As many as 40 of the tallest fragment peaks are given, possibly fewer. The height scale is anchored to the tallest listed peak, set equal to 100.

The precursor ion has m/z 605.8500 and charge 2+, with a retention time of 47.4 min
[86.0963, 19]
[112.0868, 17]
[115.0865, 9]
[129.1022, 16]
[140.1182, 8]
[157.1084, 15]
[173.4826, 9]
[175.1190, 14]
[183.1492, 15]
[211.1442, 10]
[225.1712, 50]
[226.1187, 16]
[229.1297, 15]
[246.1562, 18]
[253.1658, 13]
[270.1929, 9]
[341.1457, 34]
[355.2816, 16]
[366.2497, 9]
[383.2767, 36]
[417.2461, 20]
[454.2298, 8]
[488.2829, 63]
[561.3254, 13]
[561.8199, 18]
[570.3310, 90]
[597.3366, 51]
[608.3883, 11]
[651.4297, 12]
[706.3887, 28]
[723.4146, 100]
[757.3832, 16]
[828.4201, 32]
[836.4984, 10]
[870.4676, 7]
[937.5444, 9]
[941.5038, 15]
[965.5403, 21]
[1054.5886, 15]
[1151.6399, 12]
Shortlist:
* RILPQDLERA, probability 99%
Mods: none
Molecular formula: C52H91N17O16
Precursor error: +2.0 ppm
Share of listed intensity explained: 67%
Cleavages seen: 8 of 9
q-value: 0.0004
Organism: Homo sapiens
Observed mass: 1209.685 Da
Stretches of unproven order: P4-Q5
Identified fragments: b6 = 723.4146, y4 = 488.2829, precursor-NH3 2+ = 597.3366, b3 = 383.2767, internal-PQD = 341.1457, y7 = 828.4201, b6-NH3 = 706.3887, b8 = 965.5403, imm L/I = 86.0963, y2 = 246.1562, imm R-NH3 = 112.0868, a3 = 355.2816, internal-PQ = 226.1187, y8 = 941.5038, y9 = 1054.5886, y2-NH3 = 229.1297, internal-LP-CO = 183.1492, b9 2+ = 561.3254, b2-NH3 = 253.1658, b5 = 608.3883, internal-LP = 211.1442, b7 = 836.4984, a8 = 937.5444, b3-NH3 = 366.2497, b2 = 270.1929, internal-LPQD = 454.2298

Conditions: Biological source: Homo sapiens. Experimental condition: run type: fraction series; strain: SK-N-MC expressing HLA-A*02:01; material: cells; health: Ewing sarcoma; treatment: interferon gamma; dose: 100 IU/mL; time: 24 h; extract: HLA class I peptides (bb7.2 immunoprecipitation); fraction: 7. Note that the peptides were measured with no protease digestion. Instrument: Orbitrap Fusion; fragmentation: HCD.